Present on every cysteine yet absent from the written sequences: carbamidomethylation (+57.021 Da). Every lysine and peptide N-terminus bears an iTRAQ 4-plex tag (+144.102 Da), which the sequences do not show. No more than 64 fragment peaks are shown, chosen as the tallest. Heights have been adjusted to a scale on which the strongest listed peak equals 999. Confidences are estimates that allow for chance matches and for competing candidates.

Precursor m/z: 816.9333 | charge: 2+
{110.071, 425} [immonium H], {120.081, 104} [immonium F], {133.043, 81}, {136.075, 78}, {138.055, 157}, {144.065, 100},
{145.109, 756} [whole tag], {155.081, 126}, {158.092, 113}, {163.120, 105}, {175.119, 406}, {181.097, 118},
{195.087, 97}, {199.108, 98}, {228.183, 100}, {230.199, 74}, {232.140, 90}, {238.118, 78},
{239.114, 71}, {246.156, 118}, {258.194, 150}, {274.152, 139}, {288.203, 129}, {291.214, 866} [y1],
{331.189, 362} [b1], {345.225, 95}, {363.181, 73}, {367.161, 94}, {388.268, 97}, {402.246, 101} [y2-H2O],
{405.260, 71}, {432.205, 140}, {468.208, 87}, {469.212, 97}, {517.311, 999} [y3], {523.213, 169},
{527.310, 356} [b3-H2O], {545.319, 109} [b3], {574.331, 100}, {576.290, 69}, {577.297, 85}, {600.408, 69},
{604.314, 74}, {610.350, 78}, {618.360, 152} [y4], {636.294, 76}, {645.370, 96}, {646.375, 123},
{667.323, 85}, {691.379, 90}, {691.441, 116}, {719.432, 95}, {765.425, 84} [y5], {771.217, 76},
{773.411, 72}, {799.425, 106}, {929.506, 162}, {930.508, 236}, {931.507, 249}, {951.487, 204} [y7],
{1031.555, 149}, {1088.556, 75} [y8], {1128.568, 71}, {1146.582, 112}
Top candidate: WLTHGEFTPEK
Confidence: 99%
Modified residues: only the fixed ones | Theoretical neutral mass: 1631.8551 Da | Mass error: -1.9 ppm | Matched intensity: 44% | Bond coverage: 7 of 10 | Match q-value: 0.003 | Order taken from the database: L2-T3, G5-E6, P9-E10

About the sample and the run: The sample originates from Mus musculus. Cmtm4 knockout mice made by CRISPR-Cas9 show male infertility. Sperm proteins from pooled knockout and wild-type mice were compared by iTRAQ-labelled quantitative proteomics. The protein sample was treated with trypsin for digestion. What were the spectra measured on? Q Exactive.